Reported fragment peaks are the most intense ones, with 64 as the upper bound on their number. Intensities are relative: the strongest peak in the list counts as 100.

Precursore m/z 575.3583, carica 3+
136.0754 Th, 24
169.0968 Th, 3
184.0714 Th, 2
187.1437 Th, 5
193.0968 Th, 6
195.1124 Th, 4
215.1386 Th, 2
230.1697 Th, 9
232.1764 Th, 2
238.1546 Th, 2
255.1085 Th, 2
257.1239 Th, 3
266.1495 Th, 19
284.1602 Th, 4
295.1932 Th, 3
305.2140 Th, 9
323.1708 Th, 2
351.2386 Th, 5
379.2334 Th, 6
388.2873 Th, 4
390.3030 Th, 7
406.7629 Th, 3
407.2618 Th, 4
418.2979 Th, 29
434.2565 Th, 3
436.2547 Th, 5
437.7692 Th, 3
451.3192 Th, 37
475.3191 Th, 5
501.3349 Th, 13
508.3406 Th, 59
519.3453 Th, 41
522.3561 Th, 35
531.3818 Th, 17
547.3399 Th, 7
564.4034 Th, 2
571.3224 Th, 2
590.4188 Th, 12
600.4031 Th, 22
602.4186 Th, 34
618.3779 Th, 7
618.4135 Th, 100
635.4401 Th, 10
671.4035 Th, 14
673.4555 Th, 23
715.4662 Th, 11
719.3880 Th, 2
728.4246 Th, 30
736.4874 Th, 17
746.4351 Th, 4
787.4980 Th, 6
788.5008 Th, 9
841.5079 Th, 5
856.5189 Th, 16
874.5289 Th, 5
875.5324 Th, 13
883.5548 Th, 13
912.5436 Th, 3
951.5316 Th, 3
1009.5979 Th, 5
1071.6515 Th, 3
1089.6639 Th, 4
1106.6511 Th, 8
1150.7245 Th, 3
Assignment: [+304.2071]-LTVPPALGYGK[+304.2071]
Est. probability: 99%
PTMs: a TMTpro tag on the N-terminus and a TMTpro tag on K11 | Molecular formula: C69[13C]14H136N14[15N]4O20 | Calculated monoisotopic mass: 1723.0529 Da | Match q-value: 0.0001 | Taxon: Mus musculus
Marked peaks: {"imm. Y": 136.0754, "internal-PA": 169.0968, "internal-PP": 195.1124, "internal-PPA": 266.1495, "cleaved tag": 305.2140, "internal-PPAL": 379.2334, "a(1)": 390.3030, "b(1)": 418.2979, "internal-PPALG": 436.2547, "y(1)": 451.3192, "b(2)-H2O": 501.3349, "y(2)": 508.3406, "b(2)": 519.3453, "a(3)": 590.4188, "b(3)-H2O": 600.4031, "b(3)": 618.4135, "y(3)": 671.4035, "b(4)": 715.4662, "y(4)": 728.4246, "y(5)": 841.5079, "b(6)": 883.5548, "y(6)": 912.5436, "y(7)": 1009.5979, "y(8)": 1106.6511}
Further peaks fit a co-eluting peptide: [+304.2071]-IIAANSITLAK[+304.2071] (3+), giving y(2) 522.3561, b(2) 531.3818, b(3) 602.4186, y(3) 635.4401, b(4) 673.4555, y(4) 736.4874, b(5) 787.4980, b(6) 874.5289

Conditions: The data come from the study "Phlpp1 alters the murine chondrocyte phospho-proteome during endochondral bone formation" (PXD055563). Biological source: Mus musculus. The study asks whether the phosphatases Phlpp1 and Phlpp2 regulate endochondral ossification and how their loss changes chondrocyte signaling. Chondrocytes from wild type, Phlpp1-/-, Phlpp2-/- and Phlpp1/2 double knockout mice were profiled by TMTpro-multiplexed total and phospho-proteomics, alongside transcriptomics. Sample details: material: chondrocytes; extract: total protein (unenriched); fraction: 10. Digestion: trypsin. Acquired on Orbitrap Fusion Lumos.